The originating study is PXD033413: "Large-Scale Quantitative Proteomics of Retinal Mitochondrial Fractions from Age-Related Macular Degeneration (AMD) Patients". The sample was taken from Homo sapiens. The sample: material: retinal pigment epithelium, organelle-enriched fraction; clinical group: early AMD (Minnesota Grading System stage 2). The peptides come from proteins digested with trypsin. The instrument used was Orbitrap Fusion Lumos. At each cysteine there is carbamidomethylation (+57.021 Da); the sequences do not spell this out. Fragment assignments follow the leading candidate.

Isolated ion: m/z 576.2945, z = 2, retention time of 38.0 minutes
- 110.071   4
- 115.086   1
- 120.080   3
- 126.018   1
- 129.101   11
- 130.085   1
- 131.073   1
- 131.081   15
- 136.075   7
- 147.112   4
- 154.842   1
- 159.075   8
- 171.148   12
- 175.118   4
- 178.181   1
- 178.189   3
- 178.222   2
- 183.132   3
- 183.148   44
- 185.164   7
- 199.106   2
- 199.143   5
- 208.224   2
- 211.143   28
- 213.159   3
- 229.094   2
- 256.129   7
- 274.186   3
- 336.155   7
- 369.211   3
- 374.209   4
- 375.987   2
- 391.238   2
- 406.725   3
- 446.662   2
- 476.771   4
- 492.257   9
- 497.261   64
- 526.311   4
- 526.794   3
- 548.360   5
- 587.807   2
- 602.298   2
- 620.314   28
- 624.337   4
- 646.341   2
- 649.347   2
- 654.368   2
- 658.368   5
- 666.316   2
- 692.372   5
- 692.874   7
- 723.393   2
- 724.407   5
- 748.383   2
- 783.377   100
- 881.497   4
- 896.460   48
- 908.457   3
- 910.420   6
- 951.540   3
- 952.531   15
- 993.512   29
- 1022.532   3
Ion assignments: y6 783.377, y8^2+ 497.261, y7 896.460, int PL-CO 183.148, y8 993.512, int PL 211.143, y5 620.314, a2 131.081, y4 492.257, b2 159.075, immonium Y 136.075, b3 256.129, y3 336.155, int PLYQR 658.368, int PLY 374.209, b4 369.211
Possible peptides:
1. SAPLYQRPGY (prob. 99%)
Elemental formula: C53H78N14O15 | Explained intensity: 70% | Bond coverage: 6 of 9 | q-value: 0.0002 | Source protein: Bestrophin-1 (BEST1, O76090) | Protein's organism: Homo sapiens | Neutral mass: 1150.574 Da